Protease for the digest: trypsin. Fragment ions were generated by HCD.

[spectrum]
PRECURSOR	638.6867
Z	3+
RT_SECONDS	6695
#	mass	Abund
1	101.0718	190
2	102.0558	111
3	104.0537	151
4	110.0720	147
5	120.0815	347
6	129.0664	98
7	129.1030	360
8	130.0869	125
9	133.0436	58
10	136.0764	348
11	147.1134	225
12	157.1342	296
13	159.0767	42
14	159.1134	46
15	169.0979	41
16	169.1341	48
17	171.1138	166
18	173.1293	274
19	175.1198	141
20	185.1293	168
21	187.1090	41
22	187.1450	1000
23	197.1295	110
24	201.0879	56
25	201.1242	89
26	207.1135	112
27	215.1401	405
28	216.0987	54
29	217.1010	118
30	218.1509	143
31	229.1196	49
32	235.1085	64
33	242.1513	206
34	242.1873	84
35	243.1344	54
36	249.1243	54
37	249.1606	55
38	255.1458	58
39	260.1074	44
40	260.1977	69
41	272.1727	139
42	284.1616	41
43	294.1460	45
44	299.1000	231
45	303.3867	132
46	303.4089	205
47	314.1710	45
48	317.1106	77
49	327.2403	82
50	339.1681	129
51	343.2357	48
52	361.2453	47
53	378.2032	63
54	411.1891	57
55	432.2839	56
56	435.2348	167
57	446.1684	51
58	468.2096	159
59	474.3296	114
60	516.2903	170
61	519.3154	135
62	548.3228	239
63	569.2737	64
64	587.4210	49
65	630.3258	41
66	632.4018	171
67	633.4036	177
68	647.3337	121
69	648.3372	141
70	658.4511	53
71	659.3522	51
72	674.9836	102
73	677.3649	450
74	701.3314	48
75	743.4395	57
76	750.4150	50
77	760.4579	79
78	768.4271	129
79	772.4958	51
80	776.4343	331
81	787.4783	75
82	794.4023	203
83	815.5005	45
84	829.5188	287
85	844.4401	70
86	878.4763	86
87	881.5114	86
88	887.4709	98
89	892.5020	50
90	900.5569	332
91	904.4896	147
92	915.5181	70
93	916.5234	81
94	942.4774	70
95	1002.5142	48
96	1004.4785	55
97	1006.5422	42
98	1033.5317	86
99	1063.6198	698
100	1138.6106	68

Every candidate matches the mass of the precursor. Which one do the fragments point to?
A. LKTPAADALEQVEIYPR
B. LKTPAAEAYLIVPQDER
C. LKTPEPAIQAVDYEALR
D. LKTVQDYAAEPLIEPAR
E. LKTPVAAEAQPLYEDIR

A, which is LKTPAADALEQVEIYPR. Matching the b and y ions to the spectrum gives 13 for A, 3 for B, 3 for C, 3 for D and 5 for E.

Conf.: almost certain
Assignments:
immonium Q	101.0718
immonium E	102.0558
immonium Y	136.0764
y1	175.1198
b2	242.1873
y2-NH3	255.1458
y2	272.1727
ALE internal	314.1710
b3	343.2357
y3	435.2348
y4	548.3228
y5-H2O	659.3522
y5	677.3649
b8-H2O	750.4150
b8	768.4271
y6	776.4343
b9	881.5114
y7-NH3	887.4709
y7	904.4896
y8	1033.5317
b11	1138.6106
Likely also present: TIYAGNAILTLK (2+), giving y1 147.1134, b2 215.1401, y2 260.1977, y3 361.2453, b3 378.2032, y4 474.3296, y6 658.4511, y7 772.4958, y8 829.5188, y9 900.5569, y10 1063.6198